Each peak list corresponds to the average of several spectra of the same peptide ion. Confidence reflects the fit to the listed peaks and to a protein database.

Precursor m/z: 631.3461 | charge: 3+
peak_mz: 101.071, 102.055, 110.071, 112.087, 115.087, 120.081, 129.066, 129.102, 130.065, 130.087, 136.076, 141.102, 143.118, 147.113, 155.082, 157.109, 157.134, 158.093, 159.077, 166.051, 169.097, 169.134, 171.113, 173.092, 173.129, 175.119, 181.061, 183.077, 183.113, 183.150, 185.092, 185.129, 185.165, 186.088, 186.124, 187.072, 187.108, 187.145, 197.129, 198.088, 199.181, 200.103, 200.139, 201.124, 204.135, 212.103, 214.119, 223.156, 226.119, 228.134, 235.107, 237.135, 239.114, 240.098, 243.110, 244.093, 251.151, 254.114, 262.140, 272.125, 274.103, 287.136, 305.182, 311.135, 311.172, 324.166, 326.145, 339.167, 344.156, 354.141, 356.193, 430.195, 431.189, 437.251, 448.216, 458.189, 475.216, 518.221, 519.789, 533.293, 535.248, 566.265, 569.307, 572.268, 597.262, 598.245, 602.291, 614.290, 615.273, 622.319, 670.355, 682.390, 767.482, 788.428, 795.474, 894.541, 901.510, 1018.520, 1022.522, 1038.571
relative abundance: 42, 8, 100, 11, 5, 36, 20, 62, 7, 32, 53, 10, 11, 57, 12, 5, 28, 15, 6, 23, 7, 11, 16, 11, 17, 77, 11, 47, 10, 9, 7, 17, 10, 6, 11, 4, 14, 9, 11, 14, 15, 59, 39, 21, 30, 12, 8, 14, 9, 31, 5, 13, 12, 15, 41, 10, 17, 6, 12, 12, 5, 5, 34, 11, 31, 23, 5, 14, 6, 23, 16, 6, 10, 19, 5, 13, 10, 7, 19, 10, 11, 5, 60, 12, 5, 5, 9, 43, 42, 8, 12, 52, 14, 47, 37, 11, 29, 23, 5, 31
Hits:
  SIRPDIIVN[+0.9840]AAAHTAVDK [0.99]
Molecular formula: C82H138N24O27; Calculated monoisotopic mass: 1891.0163 Da; Protein's organism: Escherichia coli; Residues whose order the peaks leave open: S1-I2, R3-D5, N9-A12, T14-V16
Ions assigned: 110.071 H immonium | 129.102 y1-H2O | 569.307 b5 | 147.113 y1 | 682.390 b6 | 795.474 b7 | 130.087 y1-NH3 | 201.124 b2 | 437.251 b4-NH3 | 173.129 a2 | 767.482 a7 | 670.355 y6 | 262.140 y2 | 894.541 b8 | 112.087 R-NH3 immonium | 533.293 y5 | 183.113 b2-H2O | 214.119 internal-AAA

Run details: Source species: Escherichia coli. Fragmentation = HCD.